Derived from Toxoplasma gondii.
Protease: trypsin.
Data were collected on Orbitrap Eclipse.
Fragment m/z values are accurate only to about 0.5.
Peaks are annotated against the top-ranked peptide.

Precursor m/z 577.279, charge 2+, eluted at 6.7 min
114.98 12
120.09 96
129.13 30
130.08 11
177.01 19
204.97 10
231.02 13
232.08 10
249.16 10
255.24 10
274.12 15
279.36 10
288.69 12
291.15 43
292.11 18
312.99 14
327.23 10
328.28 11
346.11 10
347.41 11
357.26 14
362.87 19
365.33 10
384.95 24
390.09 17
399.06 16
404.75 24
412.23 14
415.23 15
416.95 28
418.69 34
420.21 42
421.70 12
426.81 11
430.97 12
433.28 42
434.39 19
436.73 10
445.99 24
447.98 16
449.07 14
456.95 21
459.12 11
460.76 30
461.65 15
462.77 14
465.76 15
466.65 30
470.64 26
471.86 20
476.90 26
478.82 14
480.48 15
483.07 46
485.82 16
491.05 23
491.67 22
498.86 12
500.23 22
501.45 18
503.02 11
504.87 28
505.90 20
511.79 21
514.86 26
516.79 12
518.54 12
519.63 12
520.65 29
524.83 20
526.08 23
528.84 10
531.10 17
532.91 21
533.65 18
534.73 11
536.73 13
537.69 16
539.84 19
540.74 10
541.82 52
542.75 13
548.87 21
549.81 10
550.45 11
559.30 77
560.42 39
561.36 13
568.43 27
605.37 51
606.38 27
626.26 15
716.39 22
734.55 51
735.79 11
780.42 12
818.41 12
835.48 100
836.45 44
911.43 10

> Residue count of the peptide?
Number of residues: 12.

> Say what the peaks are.
120.09 → F immonium
129.13 → y1-H2O
291.15 → a4
328.28 → y3-H2O
418.69 → y8^2
420.21 → b5
433.28 → y4
568.43 → p-H2O^2
605.37 → y6
716.39 → y7-H2O
734.55 → y7
818.41 → y8-NH3
835.48 → y8
836.45 → y8 isotope

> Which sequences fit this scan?
GGGFTEGDSAKK
Estimated confidence: 99%

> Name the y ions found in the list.
y4, y6, y7 and y8.